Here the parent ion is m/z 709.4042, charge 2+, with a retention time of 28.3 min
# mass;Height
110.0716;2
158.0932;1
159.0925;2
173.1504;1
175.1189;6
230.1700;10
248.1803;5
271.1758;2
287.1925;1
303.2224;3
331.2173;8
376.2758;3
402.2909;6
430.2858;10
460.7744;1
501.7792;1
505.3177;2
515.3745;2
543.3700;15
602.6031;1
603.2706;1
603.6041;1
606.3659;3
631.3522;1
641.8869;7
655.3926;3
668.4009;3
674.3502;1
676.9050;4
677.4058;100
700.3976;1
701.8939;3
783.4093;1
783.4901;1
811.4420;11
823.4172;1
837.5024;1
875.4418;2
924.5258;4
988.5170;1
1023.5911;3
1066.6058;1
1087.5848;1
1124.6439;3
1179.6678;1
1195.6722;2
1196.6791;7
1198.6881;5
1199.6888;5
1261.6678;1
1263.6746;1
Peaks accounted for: 158.09 y1-NH3, 175.12 y1, 230.17 tag ion, 271.18 y2-NH3, 303.22 a1, 331.22 b1, 402.29 a2, 430.29 b2, 515.37 a3, 543.37 b3, 631.35 y5, 677.41 p-CH4SO++, 700.40 p-H2O++, 811.44 y7-CH4SO, 837.50 b6-CH4SO, 875.44 y7, 924.53 y8-CH4SO, 988.52 y8, 1023.59 y9-CH4SO, 1066.61 b8-CH4SO, 1087.58 y9
Likeliest peptide: (tmt)-TVLPM(ox)NTQIR
Est. probability: 0.99
Competing matches: none
Molecular formula: C58[13C]4H109N16[15N]O18S
Share of listed intensity explained: 72%
Precursor neutral mass: 1416.794 Da
Order not fixed by the main ion series: P4-M5, N6-I9

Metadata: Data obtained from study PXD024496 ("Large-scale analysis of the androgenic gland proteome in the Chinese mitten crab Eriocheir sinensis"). The sample was prepared from Eriocheir sinensis. Sample conditions: material: androgenic gland. The digest was prepared with trypsin. The instrument was Q Exactive HF, and the fragmentation method was HCD.